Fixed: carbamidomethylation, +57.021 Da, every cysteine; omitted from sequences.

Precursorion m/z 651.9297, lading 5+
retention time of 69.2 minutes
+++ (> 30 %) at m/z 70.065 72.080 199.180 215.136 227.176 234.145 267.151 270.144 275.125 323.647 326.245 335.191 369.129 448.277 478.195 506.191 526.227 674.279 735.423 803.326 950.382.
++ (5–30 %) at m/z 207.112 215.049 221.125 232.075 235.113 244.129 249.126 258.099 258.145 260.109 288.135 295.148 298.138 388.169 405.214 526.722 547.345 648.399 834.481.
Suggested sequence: ACHHPAEFTPAVHASLDKFFSAVSTVLTSK
Chance of being right: 0.90
Mods: only the fixed ones; Elemental formula: C147H223N39O43S; Theoretical neutral mass: 3254.6183 Da; Matched intensity: 65%; Bond coverage: 14 of 29; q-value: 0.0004; Residues the ladder does not order: A1-C2, P5-A6, P10-A22, S29-K30
Interpreted peaks: 70.07 is imm P | 72.08 is imm V | 232.08 is b2 | 234.15 is y2 | 244.13 is internal-DK | 258.15 is internal-SAV | 270.14 is internal-TPA | 275.13 is internal-HH | 298.14 is internal-PAE | 335.19 is y3 | 369.13 is b3 | 405.21 is internal-FSAV | 448.28 is y4 | 478.20 is a4 | 506.19 is b4 | 526.23 is b9(2+) | 547.35 is y5 | 648.40 is y6 | 674.28 is b6 | 735.42 is y7 | 803.33 is b7 | 834.48 is y8 | 950.38 is b8

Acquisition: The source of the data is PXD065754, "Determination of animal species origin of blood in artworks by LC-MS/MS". The sample: extract: tryptic peptide digest. Proteolytic enzyme: trypsin. The instrument was timsTOF HT.